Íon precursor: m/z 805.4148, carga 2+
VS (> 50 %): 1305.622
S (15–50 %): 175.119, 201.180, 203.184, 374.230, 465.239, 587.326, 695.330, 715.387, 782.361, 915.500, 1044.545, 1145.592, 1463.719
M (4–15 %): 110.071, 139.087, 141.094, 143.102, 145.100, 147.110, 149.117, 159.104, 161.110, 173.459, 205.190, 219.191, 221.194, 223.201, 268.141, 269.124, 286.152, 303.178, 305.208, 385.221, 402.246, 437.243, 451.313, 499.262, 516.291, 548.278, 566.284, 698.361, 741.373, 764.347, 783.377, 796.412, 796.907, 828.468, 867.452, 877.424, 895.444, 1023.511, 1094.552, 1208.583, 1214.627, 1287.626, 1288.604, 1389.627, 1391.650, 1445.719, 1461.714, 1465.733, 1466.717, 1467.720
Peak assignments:
175.119	y1
1145.592	y10
915.500	y8
465.239	b1
587.326	y5
715.387	y6
1044.545	y9
782.361	b4
695.330	b3
286.152	y2-NH3
828.468	y7
895.444	b5
1023.511	b6
437.243	a1
764.347	b4-H2O
303.178	y2
1208.583	b8
516.291	y4
499.262	y4-NH3
796.907	precursor-NH3 2+
566.284	b2
548.278	b2-H2O
1094.552	b7
698.361	y6-NH3
402.246	y3
877.424	b5-H2O
796.412	precursor-H2O 2+
385.221	y3-NH3
867.452	a5
Peptide: (itraq8)-C(cam)TESLQANVQR, 99%
PTMs: an iTRAQ 8-plex tag on the N-terminus and carbamidomethylation on C1
Monoisotopic mass: 1608.8197 Da
Precursor mass error: -2.9 ppm
Explained intensity: 48%
Neutral mass: 1608.815 Da
Stretches of unproven order: none

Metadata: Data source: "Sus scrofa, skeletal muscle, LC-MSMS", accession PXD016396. The sample was taken from Sus scrofa domesticus. The sample: run type: fraction series; strain: Duroc x Landrace x Large White crossbred; material: longissimus dorsi skeletal muscle; multiplexed diets: control (1.31% lysine), lysine deficiency (0.83% lysine), lysine rescue, pooled reference; fraction: 12. The proteins had been digested by trypsin. Run on Orbitrap Fusion, fragmented with HCD.